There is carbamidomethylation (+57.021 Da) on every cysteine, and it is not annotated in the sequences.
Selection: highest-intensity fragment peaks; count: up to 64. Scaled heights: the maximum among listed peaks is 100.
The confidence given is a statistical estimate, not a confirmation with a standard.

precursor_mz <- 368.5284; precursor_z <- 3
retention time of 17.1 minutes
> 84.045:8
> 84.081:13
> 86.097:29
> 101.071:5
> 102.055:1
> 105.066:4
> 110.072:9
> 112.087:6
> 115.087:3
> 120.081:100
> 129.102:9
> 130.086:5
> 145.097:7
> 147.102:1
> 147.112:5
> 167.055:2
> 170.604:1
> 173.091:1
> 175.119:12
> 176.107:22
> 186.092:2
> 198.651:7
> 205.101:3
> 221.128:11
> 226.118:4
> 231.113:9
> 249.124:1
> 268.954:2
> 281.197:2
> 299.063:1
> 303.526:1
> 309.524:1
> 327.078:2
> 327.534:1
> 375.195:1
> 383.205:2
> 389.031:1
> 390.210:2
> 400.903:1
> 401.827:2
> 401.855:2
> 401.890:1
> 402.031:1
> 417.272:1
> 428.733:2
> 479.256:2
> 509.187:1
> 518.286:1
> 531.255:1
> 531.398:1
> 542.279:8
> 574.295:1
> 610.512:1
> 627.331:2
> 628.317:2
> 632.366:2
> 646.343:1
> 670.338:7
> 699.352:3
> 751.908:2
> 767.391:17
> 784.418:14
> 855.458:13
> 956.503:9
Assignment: FTAPQNNRR
Probability: 0.98
Other possibilities: none in contention
Mods: none
Theoretical neutral mass: 1102.5632 Da
Error: +0.2 ppm
Explained intensity: 58%
Backbone bonds with an ion: 4 of 8
Protein's organism: Schistosoma mansoni
Residues whose order the peaks leave open: P4-R8
Interpreted peaks:
ion	m/z
imm Q-17	84.045
imm Q	101.071
imm R-17	112.087
imm F	120.081
int. TA-28	145.097
int. TA	173.091
y1	175.119
a2	221.128
int. PQ	226.118
b2-18	231.113
b2	249.124
y4-17	542.279
y5-17	670.338
y6-17	767.391
y6	784.418
y7	855.458
y8	956.503

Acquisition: Species: Schistosoma mansoni. Conditions of this sample: material: esophageal fragment; time: adult, 45 days after mouse infection. Cleavage enzyme: trypsin.